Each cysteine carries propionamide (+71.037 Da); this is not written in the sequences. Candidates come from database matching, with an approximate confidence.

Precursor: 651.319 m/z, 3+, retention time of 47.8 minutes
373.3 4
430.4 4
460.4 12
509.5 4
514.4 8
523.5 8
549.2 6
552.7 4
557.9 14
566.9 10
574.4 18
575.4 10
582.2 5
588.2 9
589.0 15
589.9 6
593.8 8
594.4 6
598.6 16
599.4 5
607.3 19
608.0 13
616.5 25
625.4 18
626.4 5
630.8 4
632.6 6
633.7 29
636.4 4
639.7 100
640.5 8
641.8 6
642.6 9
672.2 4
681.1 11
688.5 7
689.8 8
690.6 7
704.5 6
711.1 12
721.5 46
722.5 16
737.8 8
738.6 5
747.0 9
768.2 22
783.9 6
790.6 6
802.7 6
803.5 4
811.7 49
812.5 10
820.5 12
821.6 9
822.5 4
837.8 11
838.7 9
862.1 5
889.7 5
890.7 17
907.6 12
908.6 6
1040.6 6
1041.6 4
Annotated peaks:
373.3: y3+ +VVR
460.4: y4+ +S
574.4: y5+ +N
721.5: y6+ +F
820.5: y7+ +V
907.6: y8+ +S
589.0: y10++ +RI
711.1: y12++ +ED
768.2: y13++ +N
811.7: y14++ +S
862.1: y15++ +T
890.7: y16++ +G
523.5: b10++
566.9: b11++ +S
616.5: b12++ +V
747.0: b14++ +FN
790.6: b15++ +S
704.5: y6-NH3+
514.4: b10-H2O++
557.9: b11-H2O++
681.1: b13-H2O++
722.5: y6+ iso1
908.6: y8+ iso1
Best candidate: GDGTSNEDRISVFNSVVR
P(correct): 99%
Mods: none
Molecular formula: C80H130N26O31
Theoretical neutral mass: 1950.9395 Da
Matched intensity: 45%
Measured neutral mass: 1950.935 Da

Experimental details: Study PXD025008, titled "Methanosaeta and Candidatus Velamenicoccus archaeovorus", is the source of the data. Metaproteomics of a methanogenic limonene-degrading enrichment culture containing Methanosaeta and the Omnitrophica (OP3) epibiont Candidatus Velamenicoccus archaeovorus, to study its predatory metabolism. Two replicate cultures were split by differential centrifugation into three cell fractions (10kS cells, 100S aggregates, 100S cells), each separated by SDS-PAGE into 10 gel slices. Experimental condition: run type: fraction series; organism: Methanosaeta and Candidatus Velamenicoccus archaeovorus (enrichment culture); material: cells; medium: methanogenic medium with limonene as carbon source; fraction: gel slice 10. Cleavage enzyme: trypsin. Acquisition: CID on LTQ Orbitrap Velos. Fragment tolerance: 0.5 m/z.